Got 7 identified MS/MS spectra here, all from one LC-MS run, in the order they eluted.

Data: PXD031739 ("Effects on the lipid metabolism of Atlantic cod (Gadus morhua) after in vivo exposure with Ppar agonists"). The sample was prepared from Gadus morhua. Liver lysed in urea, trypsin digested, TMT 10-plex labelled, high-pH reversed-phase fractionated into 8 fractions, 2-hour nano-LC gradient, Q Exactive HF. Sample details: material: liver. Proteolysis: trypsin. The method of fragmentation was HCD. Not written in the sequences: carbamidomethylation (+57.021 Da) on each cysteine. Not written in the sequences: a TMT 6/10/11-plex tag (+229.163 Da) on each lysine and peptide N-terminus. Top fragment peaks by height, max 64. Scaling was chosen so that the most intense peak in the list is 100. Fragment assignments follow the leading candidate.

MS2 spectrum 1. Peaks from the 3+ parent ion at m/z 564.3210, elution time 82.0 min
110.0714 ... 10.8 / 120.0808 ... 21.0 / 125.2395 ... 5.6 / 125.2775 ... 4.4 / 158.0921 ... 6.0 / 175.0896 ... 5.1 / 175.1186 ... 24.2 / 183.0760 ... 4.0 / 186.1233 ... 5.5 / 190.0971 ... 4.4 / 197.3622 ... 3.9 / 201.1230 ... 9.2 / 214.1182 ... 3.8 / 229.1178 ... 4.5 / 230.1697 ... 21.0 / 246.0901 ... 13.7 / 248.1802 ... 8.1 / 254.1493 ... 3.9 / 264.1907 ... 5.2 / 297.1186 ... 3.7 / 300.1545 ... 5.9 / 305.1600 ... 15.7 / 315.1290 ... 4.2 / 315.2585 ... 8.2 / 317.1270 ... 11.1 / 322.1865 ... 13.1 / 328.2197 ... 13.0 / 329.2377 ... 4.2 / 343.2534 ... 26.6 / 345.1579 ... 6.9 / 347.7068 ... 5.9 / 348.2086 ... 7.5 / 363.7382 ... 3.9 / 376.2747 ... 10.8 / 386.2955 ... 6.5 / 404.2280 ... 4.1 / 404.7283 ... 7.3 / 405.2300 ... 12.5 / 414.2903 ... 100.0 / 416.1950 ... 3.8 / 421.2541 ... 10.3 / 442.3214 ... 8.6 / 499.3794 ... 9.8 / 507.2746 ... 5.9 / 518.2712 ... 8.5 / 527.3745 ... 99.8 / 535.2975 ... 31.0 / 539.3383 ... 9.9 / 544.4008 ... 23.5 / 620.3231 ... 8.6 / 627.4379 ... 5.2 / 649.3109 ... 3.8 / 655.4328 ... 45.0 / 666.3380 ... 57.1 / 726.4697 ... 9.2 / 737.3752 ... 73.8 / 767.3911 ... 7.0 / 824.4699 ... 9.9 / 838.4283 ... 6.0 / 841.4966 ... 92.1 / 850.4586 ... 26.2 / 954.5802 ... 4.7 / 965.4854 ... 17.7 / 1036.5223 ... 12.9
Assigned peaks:
175.1186: y1 +R
322.1865: y2 +F
421.2541: y3 +V
535.2975: y4 +N
666.3380: y5 +M
737.3752: y6 +A
850.4586: y7 +L
965.4854: y8 +D
1036.5223: y9 +A
343.2534: b1 +L
414.2903: b2 +A
527.3745: b3 +L
655.4328: b4 +Q
726.4697: b5 +A
841.4966: b6 +D
954.5802: b7 +L
158.0921: y1-NH3
305.1600: y2-NH3
404.2280: y3-NH3
518.2712: y4-NH3
649.3109: y5-NH3
824.4699: b6-NH3
315.2585: a1
386.2955: a2
499.3794: a3
627.4379: a4
186.1233: int(NV-CO)
201.1230: int(DL-CO)
214.1182: int(NV)
229.1178: int(DL)
246.0901: int(MN)
300.1545: int(ADL)
315.1290: int(QAD)
317.1270: int(AMN)
345.1579: int(MNV)
416.1950: int(AMNV)
120.0808: imm(F)
230.1697: tag ion
First choice: LALQADLAMNVFR
P(correct): 99%
Formula: C73[13C]4H128N19[15N]O20S
Backbone bonds with an ion: 12 of 12

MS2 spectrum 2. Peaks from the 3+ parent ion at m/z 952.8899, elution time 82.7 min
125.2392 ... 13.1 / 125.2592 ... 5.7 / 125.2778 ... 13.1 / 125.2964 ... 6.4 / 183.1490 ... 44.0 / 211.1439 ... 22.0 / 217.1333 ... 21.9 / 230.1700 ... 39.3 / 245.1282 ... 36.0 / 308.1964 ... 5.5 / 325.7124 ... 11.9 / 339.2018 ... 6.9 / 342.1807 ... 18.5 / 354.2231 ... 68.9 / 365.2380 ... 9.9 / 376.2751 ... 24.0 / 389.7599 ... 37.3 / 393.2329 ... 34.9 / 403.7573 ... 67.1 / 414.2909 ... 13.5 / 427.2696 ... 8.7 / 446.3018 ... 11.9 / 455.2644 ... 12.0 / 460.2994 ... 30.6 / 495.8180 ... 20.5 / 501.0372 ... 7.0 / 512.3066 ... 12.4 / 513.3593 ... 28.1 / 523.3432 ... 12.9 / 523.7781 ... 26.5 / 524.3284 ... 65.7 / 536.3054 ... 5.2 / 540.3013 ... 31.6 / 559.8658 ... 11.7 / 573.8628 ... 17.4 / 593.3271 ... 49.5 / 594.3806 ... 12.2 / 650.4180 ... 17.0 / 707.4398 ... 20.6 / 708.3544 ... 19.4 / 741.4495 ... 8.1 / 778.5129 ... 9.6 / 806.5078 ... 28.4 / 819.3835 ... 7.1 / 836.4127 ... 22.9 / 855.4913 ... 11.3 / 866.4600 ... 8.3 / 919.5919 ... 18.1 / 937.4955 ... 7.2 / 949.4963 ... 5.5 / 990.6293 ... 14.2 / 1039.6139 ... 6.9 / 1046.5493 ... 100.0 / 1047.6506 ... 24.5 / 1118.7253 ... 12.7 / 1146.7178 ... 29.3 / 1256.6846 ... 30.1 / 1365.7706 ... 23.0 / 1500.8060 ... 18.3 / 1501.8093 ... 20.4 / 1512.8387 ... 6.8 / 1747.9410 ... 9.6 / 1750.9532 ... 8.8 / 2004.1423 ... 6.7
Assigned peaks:
376.2751: y1 +K
536.3054: y2 +C
593.3271: y3 +G
708.3544: y4 +D
836.4127: y5 +Q
949.4963: y6 +I
1046.5493: y7 +P
523.7781: y7++
1256.6846: y9 +PI
1500.8060: y11 +PF
414.2909: b2 +AI
513.3593: b3 +V
650.4180: b4 +H
325.7124: b4++
707.4398: b5 +G
354.2231: b5++
806.5078: b6 +V
403.7573: b6++
919.5919: b7 +I
460.2994: b7++
990.6293: b8 +A
495.8180: b8++
1047.6506: b9 +G
524.3284: b9++
1146.7178: b10 +V
573.8628: b10++
819.3835: y5-NH3
778.5129: a6
1118.7253: a10
183.1490: int(PI-CO)
211.1439: int(PI)
217.1333: int(PF-CO)
245.1282: int(PF)
308.1964: int(PIP)
339.2018: int(PIQ)
342.1807: int(PFP)
455.2644: int(PIPF)
230.1700: tag ion
1501.8093: y11 iso1
First choice: AIVHGVIAGVPIPFPIPIQDGCK
P(correct): 99%
Formula: C128[13C]8H220N30[15N]2O32S
Backbone bonds with an ion: 18 of 22
Protein: NPC intracellular cholesterol transporter 2 (npc2, A0A8C5F8Q7)

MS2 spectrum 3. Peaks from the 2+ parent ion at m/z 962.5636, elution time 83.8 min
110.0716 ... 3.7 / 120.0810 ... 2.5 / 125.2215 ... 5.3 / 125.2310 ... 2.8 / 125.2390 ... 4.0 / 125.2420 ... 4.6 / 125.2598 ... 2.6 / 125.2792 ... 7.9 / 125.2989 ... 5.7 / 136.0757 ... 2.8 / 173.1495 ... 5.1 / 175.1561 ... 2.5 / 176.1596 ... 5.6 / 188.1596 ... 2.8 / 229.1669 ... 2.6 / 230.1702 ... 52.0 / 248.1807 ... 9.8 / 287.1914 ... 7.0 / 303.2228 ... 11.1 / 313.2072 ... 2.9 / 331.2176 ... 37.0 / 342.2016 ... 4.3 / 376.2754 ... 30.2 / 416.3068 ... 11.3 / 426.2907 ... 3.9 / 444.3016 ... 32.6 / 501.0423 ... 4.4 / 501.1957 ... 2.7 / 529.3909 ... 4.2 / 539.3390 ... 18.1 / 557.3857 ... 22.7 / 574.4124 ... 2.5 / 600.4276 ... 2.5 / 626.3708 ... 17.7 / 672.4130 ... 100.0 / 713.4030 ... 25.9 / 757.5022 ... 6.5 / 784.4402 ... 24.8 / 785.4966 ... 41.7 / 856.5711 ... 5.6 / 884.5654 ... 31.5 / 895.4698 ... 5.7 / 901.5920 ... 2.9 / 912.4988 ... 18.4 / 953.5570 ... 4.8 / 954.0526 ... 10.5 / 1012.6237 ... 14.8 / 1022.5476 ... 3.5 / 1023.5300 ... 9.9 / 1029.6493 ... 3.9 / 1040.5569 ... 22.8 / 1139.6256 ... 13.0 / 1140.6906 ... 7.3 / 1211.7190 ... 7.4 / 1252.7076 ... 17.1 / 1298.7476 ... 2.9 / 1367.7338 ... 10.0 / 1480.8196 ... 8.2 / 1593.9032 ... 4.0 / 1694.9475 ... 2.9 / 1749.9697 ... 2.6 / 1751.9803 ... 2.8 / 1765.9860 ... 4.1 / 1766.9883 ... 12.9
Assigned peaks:
376.2754: y1 +K
539.3390: y2 +Y
626.3708: y3 +S
713.4030: y4 +S
784.4402: y5 +A
912.4988: y6 +Q
1040.5569: y7 +Q
1139.6256: y8 +V
1252.7076: y9 +L
1367.7338: y10 +D
1480.8196: y11 +L
1593.9032: y12 +I
331.2176: b1 +T
444.3016: b2 +I
557.3857: b3 +L
672.4130: b4 +D
785.4966: b5 +L
884.5654: b6 +V
1012.6237: b7 +Q
1140.6906: b8 +Q
1211.7190: b9 +A
1298.7476: b10 +S
895.4698: y6-NH3
1022.5476: y7-H2O
1023.5300: y7-NH3
426.2907: b2-H2O
303.2228: a1
416.3068: a2
529.3909: a3
757.5022: a5
856.5711: a6
953.5570: parent-H2O++
954.0526: parent-NH3++
342.2016: int(ILD)
136.0757: imm(Y)
230.1702: tag ion
First choice: TILDLVQQASSYK
P(correct): 99%
Formula: C81[13C]8H148N18[15N]2O26
Backbone bonds with an ion: 12 of 12
Protein: NHP2-like protein 1 (snu13b, A0A8C5FJ16)

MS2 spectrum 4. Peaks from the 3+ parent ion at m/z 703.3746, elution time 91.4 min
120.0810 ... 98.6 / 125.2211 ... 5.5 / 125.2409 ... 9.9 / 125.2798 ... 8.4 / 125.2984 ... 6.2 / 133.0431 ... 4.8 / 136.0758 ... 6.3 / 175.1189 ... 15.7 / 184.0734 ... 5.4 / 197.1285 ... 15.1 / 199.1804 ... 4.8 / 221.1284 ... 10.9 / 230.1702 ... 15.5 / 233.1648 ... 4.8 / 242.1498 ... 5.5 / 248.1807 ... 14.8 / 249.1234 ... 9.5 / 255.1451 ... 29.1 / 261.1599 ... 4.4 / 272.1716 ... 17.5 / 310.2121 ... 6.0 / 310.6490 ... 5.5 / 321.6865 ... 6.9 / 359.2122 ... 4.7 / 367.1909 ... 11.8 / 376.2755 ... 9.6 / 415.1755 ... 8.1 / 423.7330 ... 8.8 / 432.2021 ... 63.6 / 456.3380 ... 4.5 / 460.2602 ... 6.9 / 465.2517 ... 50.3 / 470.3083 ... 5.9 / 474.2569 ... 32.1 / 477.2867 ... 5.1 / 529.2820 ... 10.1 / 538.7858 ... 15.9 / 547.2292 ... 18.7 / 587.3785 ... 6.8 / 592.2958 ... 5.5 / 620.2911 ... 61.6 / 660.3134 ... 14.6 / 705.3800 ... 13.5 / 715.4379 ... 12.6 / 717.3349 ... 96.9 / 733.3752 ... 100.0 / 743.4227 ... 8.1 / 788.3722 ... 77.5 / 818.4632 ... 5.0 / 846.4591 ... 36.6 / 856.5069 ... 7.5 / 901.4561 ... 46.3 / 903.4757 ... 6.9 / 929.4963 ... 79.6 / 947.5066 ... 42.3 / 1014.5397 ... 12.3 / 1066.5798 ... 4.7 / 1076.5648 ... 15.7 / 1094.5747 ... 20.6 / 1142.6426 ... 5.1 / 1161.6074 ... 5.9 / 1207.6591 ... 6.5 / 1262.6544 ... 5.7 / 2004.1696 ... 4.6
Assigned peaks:
175.1189: y1 +R
272.1716: y2 +P
432.2021: y3 +C
547.2292: y4 +D
660.3134: y5 +I
717.3349: y6 +G
788.3722: y7 +A
901.4561: y8 +L
1014.5397: y9 +L
1161.6074: y10 +F
1262.6544: y11 +T
359.2122: b1 +E
460.2602: b2 +T
620.2911: b3 +C
733.3752: b4 +L
846.4591: b5 +I
947.5066: b6 +T
1094.5747: b7 +F
1207.6591: b8 +L
255.1451: y2-NH3
415.1755: y3-NH3
929.4963: b6-H2O
1076.5648: b7-H2O
592.2958: a3
705.3800: a4
818.4632: a5
1066.5798: a7
221.1284: int(TF-CO)
233.1648: int(FL-CO)
242.1498: int(LAG)
249.1234: int(TF)
261.1599: int(FL)
120.0810: imm(F)
133.0431: imm(C(cam))
230.1702: tag ion
First choice: ETCLITFLLAGIDCPR
P(correct): 99%
Formula: C90[13C]4H155N22[15N]O27S2
Backbone bonds with an ion: 15 of 15

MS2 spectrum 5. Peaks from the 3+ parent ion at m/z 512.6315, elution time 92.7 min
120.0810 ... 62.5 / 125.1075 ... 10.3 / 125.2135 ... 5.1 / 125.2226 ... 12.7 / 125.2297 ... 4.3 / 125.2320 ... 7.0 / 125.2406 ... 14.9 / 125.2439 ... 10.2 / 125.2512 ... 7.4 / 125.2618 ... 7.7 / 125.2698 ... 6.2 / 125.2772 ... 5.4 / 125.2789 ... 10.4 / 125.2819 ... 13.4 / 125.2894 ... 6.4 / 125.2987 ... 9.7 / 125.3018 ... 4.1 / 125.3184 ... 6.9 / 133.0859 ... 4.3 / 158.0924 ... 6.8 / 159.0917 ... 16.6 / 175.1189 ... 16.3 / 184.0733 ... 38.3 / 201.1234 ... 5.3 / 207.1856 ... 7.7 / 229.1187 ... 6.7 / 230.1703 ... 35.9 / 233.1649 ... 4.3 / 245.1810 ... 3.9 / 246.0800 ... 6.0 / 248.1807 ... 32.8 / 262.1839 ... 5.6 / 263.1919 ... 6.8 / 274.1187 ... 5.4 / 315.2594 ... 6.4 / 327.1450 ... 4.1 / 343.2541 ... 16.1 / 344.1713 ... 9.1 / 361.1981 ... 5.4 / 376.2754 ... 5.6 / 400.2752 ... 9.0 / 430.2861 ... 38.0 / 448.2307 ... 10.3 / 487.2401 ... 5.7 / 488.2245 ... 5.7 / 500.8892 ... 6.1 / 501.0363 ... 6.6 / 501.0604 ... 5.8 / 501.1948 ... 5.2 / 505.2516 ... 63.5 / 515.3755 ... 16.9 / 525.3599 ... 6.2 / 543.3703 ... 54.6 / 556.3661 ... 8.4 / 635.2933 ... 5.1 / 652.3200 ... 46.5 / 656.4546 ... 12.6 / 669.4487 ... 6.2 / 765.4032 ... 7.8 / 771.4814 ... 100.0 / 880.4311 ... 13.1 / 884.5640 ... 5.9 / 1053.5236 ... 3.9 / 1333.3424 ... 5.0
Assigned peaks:
175.1189: y1 +R
361.1981: y2 +W
448.2307: y3 +S
505.2516: y4 +G
652.3200: y5 +F
765.4032: y6 +L
880.4311: y7 +D
343.2541: b1 +L
430.2861: b2 +S
543.3703: b3 +I
656.4546: b4 +L
771.4814: b5 +D
884.5640: b6 +L
158.0924: y1-NH3
344.1713: y2-NH3
487.2401: y4-H2O
488.2245: y4-NH3
635.2933: y5-NH3
525.3599: b3-H2O
315.2594: a1
515.3755: a3
201.1234: int(SI)
229.1187: int(LD)
274.1187: int(SW)
120.0810: imm(F)
159.0917: imm(W)
230.1703: tag ion
First choice: LSILDLFGSWR
P(correct): 99%
Formula: C70[13C]4H115N16[15N]O18
Backbone bonds with an ion: 10 of 10
Protein: Solute carrier family 22 member 16 (slc22a16, A0A8C5BE90)

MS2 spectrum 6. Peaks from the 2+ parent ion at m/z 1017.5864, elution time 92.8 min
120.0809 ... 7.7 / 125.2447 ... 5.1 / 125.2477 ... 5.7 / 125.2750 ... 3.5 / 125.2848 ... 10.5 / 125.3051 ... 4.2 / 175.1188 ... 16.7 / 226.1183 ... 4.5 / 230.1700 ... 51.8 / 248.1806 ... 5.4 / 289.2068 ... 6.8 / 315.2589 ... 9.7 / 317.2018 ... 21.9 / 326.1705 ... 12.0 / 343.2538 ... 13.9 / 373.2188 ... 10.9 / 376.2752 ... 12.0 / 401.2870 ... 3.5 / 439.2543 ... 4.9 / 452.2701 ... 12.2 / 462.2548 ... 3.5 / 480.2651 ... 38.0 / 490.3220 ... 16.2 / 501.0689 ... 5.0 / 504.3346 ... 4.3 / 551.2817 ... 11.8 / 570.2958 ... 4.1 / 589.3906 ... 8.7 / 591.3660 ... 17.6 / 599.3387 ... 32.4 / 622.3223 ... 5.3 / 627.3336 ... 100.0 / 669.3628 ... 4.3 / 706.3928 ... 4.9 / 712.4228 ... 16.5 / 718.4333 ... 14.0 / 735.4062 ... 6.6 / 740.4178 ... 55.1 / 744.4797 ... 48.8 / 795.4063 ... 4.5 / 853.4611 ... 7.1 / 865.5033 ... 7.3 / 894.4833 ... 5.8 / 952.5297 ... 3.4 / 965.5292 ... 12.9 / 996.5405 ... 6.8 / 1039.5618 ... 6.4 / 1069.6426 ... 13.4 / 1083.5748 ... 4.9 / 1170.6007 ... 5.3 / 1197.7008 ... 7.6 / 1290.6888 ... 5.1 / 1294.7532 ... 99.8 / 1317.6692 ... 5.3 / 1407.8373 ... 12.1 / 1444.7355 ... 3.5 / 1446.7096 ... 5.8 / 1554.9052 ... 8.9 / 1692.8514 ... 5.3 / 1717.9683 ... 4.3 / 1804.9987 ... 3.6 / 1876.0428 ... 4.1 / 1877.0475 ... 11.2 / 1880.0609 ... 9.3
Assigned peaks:
175.1188: y1 +R
401.2870: y3 +LL
744.4797: y6 +IMV
1069.6426: y9 +PLD
1197.7008: y11 +GA
1294.7532: y12 +P
1407.8373: y13 +I
1554.9052: y14 +F
1717.9683: y15 +Y
317.2018: b1 +S
480.2651: b2 +Y
627.3336: b3 +F
740.4178: b4 +I
894.4833: b6 +PG
965.5292: b7 +A
1290.6888: b10 +PLD
462.2548: b2-H2O
289.2068: a1
452.2701: a2
599.3387: a3
712.4228: a4
226.1183: int(PGA)
326.1705: int(PLD)
439.2543: int(PLDI)
551.2817: int(PGAPLD)
570.2958: int(PLDIM)
669.3628: int(PLDIMV)
120.0809: imm(F)
230.1700: tag ion
First choice: SYFIPGAPLDIMVLLR
P(correct): 99%
Formula: C94[13C]4H157N20[15N]O23S
Backbone bonds with an ion: 10 of 15
Another precursor seems to contribute: IFVEFMSVFDSQK (2+, m/z 1018.05): y1 376.2752, b2 490.3220, y2 504.3346, b3 589.3906, y3 591.3660, y4 706.3928, b4 718.4333, y5 853.4611, b5 865.5033, y6 952.5297, b6 996.5405, y7 1039.5618, b7 1083.5748, y8 1170.6007, y9 1317.6692, b10 1444.7355, y10 1446.7096, y12 1692.8514

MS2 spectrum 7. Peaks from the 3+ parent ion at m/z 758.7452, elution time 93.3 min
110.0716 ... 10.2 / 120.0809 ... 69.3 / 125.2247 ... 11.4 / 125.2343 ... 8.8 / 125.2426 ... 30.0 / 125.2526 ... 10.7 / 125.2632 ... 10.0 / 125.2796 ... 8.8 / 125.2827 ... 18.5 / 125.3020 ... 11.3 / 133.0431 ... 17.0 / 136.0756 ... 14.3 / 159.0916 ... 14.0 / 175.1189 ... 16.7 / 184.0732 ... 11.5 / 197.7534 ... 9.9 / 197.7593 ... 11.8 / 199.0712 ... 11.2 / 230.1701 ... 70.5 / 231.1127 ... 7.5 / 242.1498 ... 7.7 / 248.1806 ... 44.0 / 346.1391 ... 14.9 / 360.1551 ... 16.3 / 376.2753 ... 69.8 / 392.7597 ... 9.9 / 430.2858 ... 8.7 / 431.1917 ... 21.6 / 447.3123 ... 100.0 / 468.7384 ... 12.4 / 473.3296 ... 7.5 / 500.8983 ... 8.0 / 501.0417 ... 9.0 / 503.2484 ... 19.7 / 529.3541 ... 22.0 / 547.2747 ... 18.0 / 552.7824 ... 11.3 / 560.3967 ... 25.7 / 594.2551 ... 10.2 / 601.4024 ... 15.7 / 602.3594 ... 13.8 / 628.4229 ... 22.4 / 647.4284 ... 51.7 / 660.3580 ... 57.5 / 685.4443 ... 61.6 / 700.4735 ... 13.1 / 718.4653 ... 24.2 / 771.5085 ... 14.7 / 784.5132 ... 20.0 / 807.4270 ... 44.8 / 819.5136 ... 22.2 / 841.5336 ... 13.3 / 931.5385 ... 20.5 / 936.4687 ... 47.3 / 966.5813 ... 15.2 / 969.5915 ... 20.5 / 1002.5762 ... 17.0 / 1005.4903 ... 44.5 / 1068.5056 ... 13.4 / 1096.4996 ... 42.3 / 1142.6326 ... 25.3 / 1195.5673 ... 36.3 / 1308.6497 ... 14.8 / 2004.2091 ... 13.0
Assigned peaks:
376.2753: y1 +K
447.3123: y2 +A
560.3967: y3 +L
647.4284: y4 +S
718.4653: y5 +A
819.5136: y6 +T
966.5813: y7 +F
547.2747: b3 +MGE
660.3580: b4 +L
807.4270: b5 +F
936.4687: b6 +E
1096.4996: b7 +C
1195.5673: b8 +V
1308.6497: b9 +L
430.2858: y2-NH3
1068.5056: a7
120.0809: imm(F)
133.0431: imm(C(cam))
230.1701: tag ion
First choice: MGELFECVLFTASLAK
P(correct): 99%
Formula: C98[13C]8H170N20[15N]2O28S2
Backbone bonds with an ion: 13 of 15